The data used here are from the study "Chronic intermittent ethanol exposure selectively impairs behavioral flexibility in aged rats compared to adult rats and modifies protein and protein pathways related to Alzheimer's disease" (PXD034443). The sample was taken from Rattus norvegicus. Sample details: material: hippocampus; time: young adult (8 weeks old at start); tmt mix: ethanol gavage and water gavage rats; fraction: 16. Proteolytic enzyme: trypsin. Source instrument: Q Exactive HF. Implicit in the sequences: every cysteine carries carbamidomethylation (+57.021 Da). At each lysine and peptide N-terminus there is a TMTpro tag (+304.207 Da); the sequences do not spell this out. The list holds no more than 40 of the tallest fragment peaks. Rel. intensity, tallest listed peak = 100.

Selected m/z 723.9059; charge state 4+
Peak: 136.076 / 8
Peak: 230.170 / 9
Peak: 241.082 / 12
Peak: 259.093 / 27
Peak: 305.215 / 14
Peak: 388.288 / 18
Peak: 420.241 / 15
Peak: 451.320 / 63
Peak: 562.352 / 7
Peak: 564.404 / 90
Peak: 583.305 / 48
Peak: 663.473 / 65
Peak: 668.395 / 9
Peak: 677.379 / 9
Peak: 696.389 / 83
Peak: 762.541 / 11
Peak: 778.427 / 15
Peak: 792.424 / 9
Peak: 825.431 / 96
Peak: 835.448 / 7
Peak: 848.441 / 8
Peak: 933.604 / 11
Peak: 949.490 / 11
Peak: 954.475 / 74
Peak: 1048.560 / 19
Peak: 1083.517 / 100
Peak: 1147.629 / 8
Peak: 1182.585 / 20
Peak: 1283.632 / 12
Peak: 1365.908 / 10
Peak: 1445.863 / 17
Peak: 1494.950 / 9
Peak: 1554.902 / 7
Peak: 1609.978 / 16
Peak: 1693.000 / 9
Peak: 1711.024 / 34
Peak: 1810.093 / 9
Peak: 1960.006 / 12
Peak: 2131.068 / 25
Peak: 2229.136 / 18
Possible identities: {"DYIEEEVTDEKGNVVLK": 0.99}
Mods: only the fixed ones
Theoretical neutral mass: 2891.5950 Da
Error: -0.2 ppm
Bond coverage: 15 of 16
Measured neutral mass: 2891.594 Da
Stretches of unproven order: G12-N13
Ion assignments: immonium Y at 136.076, internal EE-H2O at 241.082, internal EE at 259.093, tag ion at 305.215, b(1) at 420.241, y(1) at 451.320, internal EK at 562.352, y(2) at 564.404, b(2) at 583.305, y(3) at 663.473, a(3) at 668.395, internal DEK at 677.379, b(3) at 696.389, y(4) at 762.541, internal TDEK at 778.427, b(4) at 825.431, y(6) at 933.604, b(5) at 954.475, b(6) at 1083.517, b(7) at 1182.585, b(8) at 1283.632, y(7) at 1365.908, y(8) at 1494.950, y(9) at 1609.978, y(10)-H2O at 1693.000, y(10) at 1711.024, y(11) at 1810.093, b(11) at 1960.006, b(13) at 2131.068